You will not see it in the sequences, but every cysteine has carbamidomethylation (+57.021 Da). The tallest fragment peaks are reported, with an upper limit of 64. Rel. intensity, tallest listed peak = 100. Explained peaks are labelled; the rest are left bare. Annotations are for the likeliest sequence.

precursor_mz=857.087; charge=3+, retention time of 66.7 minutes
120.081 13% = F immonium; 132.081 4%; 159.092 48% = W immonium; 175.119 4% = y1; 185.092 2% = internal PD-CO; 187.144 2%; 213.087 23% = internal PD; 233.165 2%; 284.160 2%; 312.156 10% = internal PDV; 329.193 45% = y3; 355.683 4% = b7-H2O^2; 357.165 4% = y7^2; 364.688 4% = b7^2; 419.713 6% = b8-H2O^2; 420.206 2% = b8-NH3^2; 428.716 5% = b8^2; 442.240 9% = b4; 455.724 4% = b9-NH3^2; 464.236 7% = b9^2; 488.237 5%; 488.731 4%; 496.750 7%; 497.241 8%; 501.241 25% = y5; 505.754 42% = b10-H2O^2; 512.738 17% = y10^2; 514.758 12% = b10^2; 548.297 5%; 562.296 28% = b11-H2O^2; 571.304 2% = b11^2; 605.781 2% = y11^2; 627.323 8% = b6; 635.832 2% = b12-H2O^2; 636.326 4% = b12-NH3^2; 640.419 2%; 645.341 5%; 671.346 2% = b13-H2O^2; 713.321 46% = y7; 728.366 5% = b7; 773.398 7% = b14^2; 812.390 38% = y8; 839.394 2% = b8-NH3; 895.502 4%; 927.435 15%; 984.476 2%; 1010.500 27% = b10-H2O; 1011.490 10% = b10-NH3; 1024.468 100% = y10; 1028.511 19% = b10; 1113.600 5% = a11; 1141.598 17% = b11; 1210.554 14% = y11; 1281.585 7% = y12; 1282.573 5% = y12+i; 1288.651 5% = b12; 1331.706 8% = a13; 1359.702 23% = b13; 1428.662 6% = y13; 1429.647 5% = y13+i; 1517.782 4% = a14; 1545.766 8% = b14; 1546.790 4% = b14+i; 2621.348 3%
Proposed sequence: RGLDANTQATIFAWPDVPDGDGPR 99%
Matched intensity: 91%
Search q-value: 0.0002
Observed mass: 2568.239 Da

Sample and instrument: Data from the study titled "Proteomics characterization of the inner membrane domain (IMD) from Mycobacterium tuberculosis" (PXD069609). Derived from Mycobacterium tuberculosis TBR27. Sample details: material: inner membrane domain fraction; medium: Middlebrook 7H9 with OADC. The digest was prepared with trypsin. MS/MS acquired on Q Exactive.